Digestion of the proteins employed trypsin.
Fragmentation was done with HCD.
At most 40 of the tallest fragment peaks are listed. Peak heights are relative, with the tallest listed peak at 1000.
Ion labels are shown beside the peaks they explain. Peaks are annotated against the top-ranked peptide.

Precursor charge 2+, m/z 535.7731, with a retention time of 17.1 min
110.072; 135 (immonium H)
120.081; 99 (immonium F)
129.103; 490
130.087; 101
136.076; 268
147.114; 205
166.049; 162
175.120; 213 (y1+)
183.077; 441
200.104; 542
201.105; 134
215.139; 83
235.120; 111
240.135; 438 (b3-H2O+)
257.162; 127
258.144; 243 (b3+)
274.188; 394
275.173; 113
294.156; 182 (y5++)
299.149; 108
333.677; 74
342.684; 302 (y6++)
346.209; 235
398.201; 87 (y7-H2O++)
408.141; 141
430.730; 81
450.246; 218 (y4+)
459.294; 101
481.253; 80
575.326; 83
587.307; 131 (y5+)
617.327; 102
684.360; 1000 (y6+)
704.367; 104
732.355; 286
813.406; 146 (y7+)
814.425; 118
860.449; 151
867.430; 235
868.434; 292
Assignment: GSLEPHGFAR
Certainty: 0.99
Precursor mass error: +1.1 ppm | Matched intensity: 37% | Backbone bonds with an ion: 5 of 9 | Stretches of unproven order: G1-L3, G7-A9